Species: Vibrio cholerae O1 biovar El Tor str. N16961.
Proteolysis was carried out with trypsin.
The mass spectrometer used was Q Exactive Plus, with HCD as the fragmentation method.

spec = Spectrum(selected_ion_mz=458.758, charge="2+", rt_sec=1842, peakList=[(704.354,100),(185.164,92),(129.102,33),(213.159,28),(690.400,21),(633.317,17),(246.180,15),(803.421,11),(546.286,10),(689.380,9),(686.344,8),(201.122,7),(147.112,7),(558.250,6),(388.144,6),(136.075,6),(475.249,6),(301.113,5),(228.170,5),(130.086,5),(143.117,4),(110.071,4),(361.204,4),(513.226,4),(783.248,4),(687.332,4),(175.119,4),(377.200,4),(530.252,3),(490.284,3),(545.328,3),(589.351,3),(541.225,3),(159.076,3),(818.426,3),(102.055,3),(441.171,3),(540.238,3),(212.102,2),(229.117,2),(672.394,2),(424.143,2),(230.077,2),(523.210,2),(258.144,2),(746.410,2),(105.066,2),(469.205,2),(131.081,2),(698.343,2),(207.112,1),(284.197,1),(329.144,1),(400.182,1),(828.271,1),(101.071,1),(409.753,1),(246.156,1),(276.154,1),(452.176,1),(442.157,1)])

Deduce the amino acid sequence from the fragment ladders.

Converting the precursor at m/z 458.758 (2+) to neutral mass gives 915.501 Da.

The y series is read from the C-terminus and starts from water plus a proton (19.018):
y1 147.112: +128.094 = K
y2 246.180: +99.068 = V
y3 361.204: +115.024 = D
y4 475.249: +114.045 = N
y5 546.286: +71.037 = A
y6 633.317: +87.031 = S
y7 704.354: +71.037 = A
y8 803.421: +99.067 = V
From the end of the y ladder to the whole peptide (MH+): 113.09 = L/I

Take a proton (1.007) as the start and read the b series from the N-terminus:
b2 213.159: +212.152 = a gap that may be L/I + V (this step gives no order)
b3 284.197: +71.038 = A

The match is LVASANDVK (calculated mass 915.503 Da). Caveat: nothing in these steps tells L from I.

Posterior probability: 99%
Fragment annotation:
y1 +K	147.112
y2 +V	246.180
y3 +D	361.204
y4 +N	475.249
y5 +A	546.286
y6 +S	633.317
y7 +A	704.354
y8 +V	803.421
b2 +LV	213.159
b3 +A	284.197
y1-H2O	129.102
y1-NH3	130.086
y2-H2O	228.170
y7-H2O	686.344
y7-NH3	687.332
a2	185.164
internal-AS-CO	131.081
internal-AS	159.076
internal-ND	230.077
internal-VAS	258.144
internal-AND	301.113
internal-NDV	329.144
internal-SAND	388.144
internal-ANDV	400.182